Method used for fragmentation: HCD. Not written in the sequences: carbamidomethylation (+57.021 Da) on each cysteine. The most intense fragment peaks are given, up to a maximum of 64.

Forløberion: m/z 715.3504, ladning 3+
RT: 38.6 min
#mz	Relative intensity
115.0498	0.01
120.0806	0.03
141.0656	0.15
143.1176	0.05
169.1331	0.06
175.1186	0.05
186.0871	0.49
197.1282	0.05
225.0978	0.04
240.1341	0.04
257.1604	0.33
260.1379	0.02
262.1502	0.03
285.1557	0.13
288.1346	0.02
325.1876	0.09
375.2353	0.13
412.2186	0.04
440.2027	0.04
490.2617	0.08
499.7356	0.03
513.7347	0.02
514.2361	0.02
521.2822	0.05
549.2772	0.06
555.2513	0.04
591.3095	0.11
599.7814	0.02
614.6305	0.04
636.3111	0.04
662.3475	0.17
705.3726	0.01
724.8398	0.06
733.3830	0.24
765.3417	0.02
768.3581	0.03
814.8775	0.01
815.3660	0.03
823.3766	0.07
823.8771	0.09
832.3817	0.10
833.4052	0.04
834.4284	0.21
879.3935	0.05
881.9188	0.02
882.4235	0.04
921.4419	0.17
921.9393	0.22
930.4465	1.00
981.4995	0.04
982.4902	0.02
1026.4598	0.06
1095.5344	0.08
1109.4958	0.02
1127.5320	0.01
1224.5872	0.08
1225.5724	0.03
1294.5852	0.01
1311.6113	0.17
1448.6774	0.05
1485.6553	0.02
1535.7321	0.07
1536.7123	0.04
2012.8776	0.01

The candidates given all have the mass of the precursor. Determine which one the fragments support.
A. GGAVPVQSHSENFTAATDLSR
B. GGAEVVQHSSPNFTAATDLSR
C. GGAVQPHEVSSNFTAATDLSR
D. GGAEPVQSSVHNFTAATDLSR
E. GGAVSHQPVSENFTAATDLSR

Answer: A, GGAVPVQSHSENFTAATDLSR. b and y ion matches: 21 for A, 12 for B, 14 for C, 12 for D and 16 for E.

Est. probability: 0.99
What each peak is:
115.0498	b2
120.0806	immonium F
169.1331	internal VP-CO
175.1186	y1
186.0871	b3
197.1282	internal VP
225.0978	internal SH
257.1604	a4
262.1502	y2
285.1557	b4
325.1876	internal PVQ
375.2353	y3
412.2186	internal PVQS
490.2617	y4
549.2772	internal PVQSH
591.3095	y5
636.3111	internal PVQSHS
662.3475	y6
724.8398	y13²⁺
733.3830	y7
768.3581	y14²⁺
823.3766	y15-H2O²⁺
823.8771	y15-NH3²⁺
832.3817	y15²⁺
834.4284	y8
881.9188	y16²⁺
882.4235	y16²⁺ isotope
921.4419	y17-H2O²⁺
921.9393	y17-NH3²⁺
930.4465	y17²⁺
981.4995	y9
1095.5344	y10
1224.5872	y11
1294.5852	y12-NH3
1311.6113	y12
1448.6774	y13
1536.7123	b16-NH3